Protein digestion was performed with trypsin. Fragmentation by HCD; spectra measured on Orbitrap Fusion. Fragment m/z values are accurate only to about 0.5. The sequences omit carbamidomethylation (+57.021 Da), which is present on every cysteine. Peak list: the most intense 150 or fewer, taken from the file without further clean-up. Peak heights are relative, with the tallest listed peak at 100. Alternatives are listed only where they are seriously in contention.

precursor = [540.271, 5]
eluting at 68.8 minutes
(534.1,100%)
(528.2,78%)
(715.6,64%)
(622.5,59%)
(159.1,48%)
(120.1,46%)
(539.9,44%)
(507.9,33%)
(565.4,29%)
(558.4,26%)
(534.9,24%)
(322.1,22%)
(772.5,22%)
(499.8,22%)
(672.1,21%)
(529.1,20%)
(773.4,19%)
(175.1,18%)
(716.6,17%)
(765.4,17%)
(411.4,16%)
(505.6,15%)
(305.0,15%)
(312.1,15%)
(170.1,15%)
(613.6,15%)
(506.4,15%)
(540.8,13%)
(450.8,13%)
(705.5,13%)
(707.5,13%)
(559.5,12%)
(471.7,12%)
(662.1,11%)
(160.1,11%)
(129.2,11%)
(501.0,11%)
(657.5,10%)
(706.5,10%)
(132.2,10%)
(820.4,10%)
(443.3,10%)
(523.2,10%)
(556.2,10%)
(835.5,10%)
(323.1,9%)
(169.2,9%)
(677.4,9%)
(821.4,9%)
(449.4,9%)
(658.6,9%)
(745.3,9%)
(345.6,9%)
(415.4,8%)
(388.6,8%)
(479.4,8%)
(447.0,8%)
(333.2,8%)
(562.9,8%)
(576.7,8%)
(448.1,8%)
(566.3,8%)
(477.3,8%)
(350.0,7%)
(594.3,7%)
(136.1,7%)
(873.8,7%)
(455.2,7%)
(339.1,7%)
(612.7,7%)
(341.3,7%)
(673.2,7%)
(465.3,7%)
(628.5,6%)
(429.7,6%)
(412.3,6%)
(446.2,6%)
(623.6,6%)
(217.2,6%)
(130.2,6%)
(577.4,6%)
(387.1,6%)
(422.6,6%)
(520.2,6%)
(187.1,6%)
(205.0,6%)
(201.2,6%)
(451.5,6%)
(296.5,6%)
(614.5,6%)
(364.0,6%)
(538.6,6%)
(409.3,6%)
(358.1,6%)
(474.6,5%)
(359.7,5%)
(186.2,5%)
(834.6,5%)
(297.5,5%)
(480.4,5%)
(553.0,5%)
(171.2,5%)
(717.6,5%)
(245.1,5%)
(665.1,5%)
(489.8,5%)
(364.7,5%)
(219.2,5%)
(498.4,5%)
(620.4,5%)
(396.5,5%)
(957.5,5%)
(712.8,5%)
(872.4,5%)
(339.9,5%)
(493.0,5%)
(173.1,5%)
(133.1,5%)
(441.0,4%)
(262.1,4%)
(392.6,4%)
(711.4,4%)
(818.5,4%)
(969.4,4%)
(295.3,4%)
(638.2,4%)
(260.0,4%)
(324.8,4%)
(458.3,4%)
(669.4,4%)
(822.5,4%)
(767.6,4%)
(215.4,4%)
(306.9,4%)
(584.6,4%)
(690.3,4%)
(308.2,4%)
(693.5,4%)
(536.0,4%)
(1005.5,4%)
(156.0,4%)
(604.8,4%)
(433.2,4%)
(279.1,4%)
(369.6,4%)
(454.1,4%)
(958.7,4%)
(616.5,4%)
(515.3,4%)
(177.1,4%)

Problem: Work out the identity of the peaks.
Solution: 715.6 y13^2, 622.5 y11^2, 159.1 Imm-W, 120.1 Imm-F, 507.9 y9^2, 565.4 y10^2, 558.4 y4, 322.1 a2, 772.5 y6, 672.1 y12^2, 175.1 y1, 411.4 y3, 312.1 y2, 450.8 y7^2, 559.5 y4+i, 657.5 y5, 479.4 y8^2, 136.1 Imm-Y, 957.5 y8

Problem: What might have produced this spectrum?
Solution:
  WYDPAKGFGFVSVNDGGKDVFVHR [near certain]

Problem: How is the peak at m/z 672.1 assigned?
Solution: m/z 672.1 corresponds to y12^2, i.e. the last 12 residues (VNDGGKDVFVHR), charge 2+.

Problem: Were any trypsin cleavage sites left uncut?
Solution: Number missed: 2, directly after K6 and K18.